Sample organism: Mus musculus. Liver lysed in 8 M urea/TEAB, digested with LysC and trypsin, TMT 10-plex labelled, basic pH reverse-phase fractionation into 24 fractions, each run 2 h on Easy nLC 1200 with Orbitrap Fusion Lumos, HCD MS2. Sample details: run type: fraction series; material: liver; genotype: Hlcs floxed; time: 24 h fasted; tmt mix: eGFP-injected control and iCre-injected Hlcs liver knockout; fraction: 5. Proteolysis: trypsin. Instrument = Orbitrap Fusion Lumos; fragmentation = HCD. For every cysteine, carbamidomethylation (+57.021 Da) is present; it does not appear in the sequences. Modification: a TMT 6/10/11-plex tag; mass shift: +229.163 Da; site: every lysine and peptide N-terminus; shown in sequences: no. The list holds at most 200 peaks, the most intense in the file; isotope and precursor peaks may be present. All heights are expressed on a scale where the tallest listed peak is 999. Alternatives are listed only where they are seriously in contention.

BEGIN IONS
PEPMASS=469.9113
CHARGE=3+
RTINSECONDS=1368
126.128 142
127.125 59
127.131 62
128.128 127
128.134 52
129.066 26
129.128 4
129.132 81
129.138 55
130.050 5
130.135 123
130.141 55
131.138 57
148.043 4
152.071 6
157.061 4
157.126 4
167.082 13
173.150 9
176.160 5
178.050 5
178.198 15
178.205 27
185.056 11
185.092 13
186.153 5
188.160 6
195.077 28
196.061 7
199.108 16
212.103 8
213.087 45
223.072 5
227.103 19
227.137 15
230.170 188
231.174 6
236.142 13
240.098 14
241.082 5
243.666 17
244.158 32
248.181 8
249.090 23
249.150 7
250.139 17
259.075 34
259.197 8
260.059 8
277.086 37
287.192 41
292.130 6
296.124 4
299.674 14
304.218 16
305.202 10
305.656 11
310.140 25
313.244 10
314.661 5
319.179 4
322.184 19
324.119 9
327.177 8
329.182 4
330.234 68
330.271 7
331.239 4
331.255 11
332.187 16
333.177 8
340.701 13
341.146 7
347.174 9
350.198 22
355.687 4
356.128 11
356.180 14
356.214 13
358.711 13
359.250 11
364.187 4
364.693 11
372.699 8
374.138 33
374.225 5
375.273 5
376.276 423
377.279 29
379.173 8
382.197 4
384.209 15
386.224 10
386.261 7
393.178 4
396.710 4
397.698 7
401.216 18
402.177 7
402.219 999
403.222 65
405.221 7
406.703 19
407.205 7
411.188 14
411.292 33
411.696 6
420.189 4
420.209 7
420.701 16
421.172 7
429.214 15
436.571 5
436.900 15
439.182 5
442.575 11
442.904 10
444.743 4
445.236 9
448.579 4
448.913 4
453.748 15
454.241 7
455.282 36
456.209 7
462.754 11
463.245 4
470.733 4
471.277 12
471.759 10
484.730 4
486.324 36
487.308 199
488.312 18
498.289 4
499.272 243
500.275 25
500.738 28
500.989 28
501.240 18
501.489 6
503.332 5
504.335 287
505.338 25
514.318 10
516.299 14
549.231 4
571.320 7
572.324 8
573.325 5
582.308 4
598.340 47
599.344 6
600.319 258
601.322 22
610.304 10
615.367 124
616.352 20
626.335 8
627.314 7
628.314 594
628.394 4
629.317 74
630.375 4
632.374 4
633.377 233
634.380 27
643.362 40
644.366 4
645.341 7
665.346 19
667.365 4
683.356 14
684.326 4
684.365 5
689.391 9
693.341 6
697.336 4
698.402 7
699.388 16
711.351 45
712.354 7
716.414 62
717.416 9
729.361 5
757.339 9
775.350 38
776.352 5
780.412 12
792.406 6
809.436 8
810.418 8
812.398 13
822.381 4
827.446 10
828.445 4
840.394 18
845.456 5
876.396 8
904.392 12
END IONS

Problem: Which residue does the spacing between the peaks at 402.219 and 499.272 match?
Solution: It works out to 97.053, which fits proline (P) (residue mass 97.053).

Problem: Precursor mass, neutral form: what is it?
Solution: Mass (neutral) 1406.712 Da, computed as (m/z − 1.00728) × 3.

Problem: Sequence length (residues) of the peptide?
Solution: 8 residues long.

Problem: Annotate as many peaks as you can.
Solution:
376.276,y1
504.335,y2
633.377,y3
780.412,y4
287.192,b1
402.219,b2
499.272,b3
628.314,b4
775.350,b5
904.392,b6
359.250,y1-NH3
486.324,y2-H2O
487.308,y2-NH3
244.158,y2-NH3++
615.367,y3-H2O
616.352,y3-NH3
716.414,y4-CH4SO
382.197,y4-NH3++
845.456,y5-CH4SO
384.209,b2-H2O
610.304,b4-H2O
711.351,b5-CH4SO
757.339,b5-H2O
840.394,b6-CH4SO
259.197,a1
374.225,a2
600.319,a4
876.396,a6
448.579,precursor-CH4SO+++
185.092,int. DP-CO
199.108,int. PE-CO
213.087,int. DP
227.103,int. PE
249.090,int. EM[+15.9949]-CO
259.075,int. EM[+15.9949]-H2O
277.086,int. EM[+15.9949]
356.128,int. PEM[+15.9949]-H2O
374.138,int. PEM[+15.9949]
230.170,whole tag
126.128,reporter ion
127.125,reporter ion
127.131,reporter ion
128.128,reporter ion
128.134,reporter ion
129.128,reporter ion
129.132,reporter ion
129.138,reporter ion
130.135,reporter ion
130.141,reporter ion
131.138,reporter ion
231.174,whole tag 13C
377.279,y1 13C
403.222,b2 13C
448.913,precursor-CH4SO+++ 13C
488.312,y2-NH3 13C
500.275,b3 13C
505.338,y2 13C
601.322,a4 13C
629.317,b4 13C
634.380,y3 13C
712.354,b5-CH4SO 13C
717.416,y4-CH4SO 13C
776.352,b5 13C

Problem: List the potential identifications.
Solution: GDPEM[+15.9949]EQK [near certain]